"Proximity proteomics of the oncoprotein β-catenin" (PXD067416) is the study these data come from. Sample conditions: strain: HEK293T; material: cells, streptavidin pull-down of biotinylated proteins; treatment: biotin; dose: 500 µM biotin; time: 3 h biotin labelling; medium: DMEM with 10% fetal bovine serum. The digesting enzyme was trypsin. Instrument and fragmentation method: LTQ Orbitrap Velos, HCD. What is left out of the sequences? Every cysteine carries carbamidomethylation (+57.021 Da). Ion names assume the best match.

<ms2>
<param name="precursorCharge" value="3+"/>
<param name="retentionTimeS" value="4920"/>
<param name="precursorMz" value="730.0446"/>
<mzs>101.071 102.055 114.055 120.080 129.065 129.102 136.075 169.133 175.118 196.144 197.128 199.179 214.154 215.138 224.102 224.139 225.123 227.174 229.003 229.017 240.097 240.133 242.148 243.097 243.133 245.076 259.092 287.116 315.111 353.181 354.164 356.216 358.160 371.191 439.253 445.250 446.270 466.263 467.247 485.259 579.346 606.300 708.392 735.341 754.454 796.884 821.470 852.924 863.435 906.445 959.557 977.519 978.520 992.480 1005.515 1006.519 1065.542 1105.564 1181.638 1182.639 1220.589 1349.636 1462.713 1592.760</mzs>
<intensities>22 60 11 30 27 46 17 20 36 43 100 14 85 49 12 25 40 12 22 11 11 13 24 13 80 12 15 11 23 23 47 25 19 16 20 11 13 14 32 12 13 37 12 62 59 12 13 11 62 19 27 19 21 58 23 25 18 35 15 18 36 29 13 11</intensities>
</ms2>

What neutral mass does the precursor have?
2187.112 Da = 3 × (m/z − 1.00728).

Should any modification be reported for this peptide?
The answer is no.

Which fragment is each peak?
101.071 a1
102.055 imm E
175.118 y1
199.179 internal IL-CO
214.154 a2
215.138 internal IE-CO
224.139 b2-H2O
225.123 b2-NH3
227.174 internal IL
242.148 b2
243.133 internal IE
245.076 internal ED
353.181 b3-H2O
354.164 b3-NH3
356.216 internal IEI
358.160 internal LED
371.191 b3
446.270 y4
466.263 b4-H2O
467.247 b4-NH3
485.259 internal EILE
579.346 b5-H2O
606.300 y5
708.392 b6-H2O
735.341 y6
821.470 b7-H2O
852.924 y14^2
863.435 y7
906.445 b15-H2O^2
992.480 y8
1065.542 b9-H2O
1105.564 y9
1220.589 y10
1349.636 y11
1462.713 y12

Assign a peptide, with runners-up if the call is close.
QIEILELEDLEKECSLAR (99%)